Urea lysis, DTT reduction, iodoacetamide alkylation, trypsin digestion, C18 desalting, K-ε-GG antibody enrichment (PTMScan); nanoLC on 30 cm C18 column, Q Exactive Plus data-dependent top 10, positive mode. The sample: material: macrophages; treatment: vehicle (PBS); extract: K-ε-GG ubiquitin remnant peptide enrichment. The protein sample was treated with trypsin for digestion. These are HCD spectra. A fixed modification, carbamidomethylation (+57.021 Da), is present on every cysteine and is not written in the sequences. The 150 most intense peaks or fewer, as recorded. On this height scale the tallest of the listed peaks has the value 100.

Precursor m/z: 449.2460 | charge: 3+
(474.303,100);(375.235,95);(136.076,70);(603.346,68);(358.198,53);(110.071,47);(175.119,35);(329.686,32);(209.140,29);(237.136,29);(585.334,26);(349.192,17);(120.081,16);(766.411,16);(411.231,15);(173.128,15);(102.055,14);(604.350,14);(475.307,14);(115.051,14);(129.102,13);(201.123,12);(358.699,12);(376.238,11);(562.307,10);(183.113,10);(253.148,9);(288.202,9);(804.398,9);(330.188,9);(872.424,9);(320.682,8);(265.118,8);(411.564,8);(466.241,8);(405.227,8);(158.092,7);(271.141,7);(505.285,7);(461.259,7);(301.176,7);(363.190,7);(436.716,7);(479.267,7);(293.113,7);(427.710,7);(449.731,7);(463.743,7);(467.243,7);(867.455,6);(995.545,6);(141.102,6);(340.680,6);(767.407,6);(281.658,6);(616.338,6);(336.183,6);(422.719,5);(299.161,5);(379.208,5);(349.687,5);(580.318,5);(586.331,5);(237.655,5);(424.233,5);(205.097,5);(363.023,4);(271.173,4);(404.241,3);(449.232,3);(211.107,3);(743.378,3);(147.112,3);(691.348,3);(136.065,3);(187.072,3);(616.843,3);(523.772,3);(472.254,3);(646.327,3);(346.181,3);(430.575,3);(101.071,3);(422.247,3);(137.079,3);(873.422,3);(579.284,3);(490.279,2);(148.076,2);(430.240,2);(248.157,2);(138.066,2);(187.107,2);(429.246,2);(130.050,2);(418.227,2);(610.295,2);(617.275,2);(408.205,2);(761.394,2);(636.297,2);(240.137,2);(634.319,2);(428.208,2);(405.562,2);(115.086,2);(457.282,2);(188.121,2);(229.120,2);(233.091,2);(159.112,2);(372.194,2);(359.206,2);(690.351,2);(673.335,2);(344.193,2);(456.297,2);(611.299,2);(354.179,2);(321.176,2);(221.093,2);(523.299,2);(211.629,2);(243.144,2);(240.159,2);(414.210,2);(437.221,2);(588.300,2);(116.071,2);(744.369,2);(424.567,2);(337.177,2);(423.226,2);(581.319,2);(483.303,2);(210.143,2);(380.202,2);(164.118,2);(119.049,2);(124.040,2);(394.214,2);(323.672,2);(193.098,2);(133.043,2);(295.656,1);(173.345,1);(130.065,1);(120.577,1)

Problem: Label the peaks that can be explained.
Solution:
ion	m/z
immonium E	102.055
immonium H	110.071
immonium Y	136.076
immonium Y iso1	137.079
y1-17	158.092
VS-28 internal	159.112
SL-28 internal	173.128
y1	175.119
SL-18 internal	183.113
VS internal	187.107
y3^2	188.121
SL internal	201.123
a2	209.140
a2 iso1	210.143
EV-18 internal	211.107
EV internal	229.120
b2	237.136
y4^2	237.655
b3^2	240.137
TY internal	265.118
y2-17	271.173
b4-18^2	281.658
y2	288.202
YE internal	293.113
K[GG]T internal	344.193
b5-18^2	363.190
b5^2	372.194
y3	375.235
y3 iso1	376.238
b6-18^2	427.710
b6-18^2 iso1	428.208
b6^2	436.716
b6^2 iso1	437.221
y4-18	456.297
y4-17	457.282
b3-18	461.259
y4	474.303
y4 iso1	475.307
b3	479.267
b4-18	562.307
b4	580.318
b4 iso1	581.319
y5-18	585.334
y5-18 iso1	586.331
y5	603.346
y5 iso1	604.350
K[GG]TYE internal	636.297
b5	743.378
y6	766.411
y6 iso1	767.407
y7	867.455
b6	872.424
b6 iso1	873.422

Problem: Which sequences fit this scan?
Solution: HVK[GG]TYEVSLR
Assignment confidence: 0.99
Alternative assignments: n/a

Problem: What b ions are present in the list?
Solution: b2, b3, b4, b5 and b6.

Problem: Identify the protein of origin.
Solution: DNA damage-binding protein 1 (Ddb1, Q3U1J4), residues 189 to 198.

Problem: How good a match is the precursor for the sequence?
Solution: Using the theoretical m/z of 449.2456, one obtains an error of +0.9 ppm.